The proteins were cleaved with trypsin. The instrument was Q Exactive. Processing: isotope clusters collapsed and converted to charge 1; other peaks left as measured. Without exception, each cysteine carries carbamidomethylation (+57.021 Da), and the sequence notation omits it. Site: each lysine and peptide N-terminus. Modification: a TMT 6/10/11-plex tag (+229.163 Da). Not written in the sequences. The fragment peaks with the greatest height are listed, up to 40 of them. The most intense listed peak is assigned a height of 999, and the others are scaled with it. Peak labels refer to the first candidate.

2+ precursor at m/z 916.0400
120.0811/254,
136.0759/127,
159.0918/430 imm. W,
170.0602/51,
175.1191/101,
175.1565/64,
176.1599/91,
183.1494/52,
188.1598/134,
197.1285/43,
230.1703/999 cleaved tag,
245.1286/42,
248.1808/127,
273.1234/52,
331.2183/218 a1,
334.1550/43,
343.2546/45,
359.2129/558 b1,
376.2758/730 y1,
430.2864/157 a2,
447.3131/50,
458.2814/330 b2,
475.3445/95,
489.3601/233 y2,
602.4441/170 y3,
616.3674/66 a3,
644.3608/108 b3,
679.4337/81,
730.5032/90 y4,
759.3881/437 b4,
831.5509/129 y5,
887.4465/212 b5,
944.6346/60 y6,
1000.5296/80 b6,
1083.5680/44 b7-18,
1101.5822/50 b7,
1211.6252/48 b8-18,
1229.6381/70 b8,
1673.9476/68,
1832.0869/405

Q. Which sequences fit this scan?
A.
* EVWDQLTQLLK (near certain)

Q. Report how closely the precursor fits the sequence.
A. -0.1 ppm, based on a calculated m/z of 916.0401.

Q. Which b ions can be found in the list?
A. b1, b2, b3, b4, b5, b6, b7 and b8.

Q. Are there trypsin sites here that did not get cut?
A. Missed sites: 0.

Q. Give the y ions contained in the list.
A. y1, y2, y3, y4, y5 and y6.